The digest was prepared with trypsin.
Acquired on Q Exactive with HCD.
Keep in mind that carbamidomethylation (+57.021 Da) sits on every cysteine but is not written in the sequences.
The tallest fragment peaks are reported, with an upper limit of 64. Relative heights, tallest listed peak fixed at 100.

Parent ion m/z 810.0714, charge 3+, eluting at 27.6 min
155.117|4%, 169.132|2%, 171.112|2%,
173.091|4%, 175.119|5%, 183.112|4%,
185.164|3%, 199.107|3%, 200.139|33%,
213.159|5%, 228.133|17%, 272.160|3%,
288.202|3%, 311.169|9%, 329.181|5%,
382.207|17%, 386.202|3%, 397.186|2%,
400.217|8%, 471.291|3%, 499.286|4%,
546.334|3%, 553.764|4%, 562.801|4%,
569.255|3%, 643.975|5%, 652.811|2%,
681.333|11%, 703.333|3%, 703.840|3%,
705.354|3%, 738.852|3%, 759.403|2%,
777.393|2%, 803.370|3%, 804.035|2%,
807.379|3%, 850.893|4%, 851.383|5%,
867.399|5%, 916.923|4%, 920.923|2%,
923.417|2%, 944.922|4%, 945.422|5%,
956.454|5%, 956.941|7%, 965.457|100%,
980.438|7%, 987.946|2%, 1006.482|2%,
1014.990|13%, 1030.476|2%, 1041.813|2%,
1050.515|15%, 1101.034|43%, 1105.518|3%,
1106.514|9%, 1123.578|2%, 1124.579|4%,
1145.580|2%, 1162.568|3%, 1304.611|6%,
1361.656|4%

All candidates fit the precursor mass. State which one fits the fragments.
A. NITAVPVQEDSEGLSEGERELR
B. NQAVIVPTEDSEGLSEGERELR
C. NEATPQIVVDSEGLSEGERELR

A, i.e. NITAVPVQEDSEGLSEGERELR. A count of matched b and y ions gives 19 for A, 9 for B and 8 for C.

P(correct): 99%
Annotated peaks:
y_1	175.12
y_2	288.20
y_6	759.40
y_10	1145.58
y_12	1361.66
y_12²⁺	681.33
y_13²⁺	738.85
y_14²⁺	803.37
y_15²⁺	867.40
y_16²⁺	916.92
y_17²⁺	965.46
y_18²⁺	1014.99
y_19²⁺	1050.52
y_20²⁺	1101.03
b_2	228.13
b_3	329.18
b_4	400.22
b_5	499.29
b_19²⁺	1006.48
y_17-H2O²⁺	956.45
y_17-NH3²⁺	956.94
b_3-H2O	311.17
b_4-H2O	382.21
a_2	200.14
a_5	471.29
int(AV)	171.11
int(TA)	173.09
int(TAV)	272.16
int(PVQED)	569.26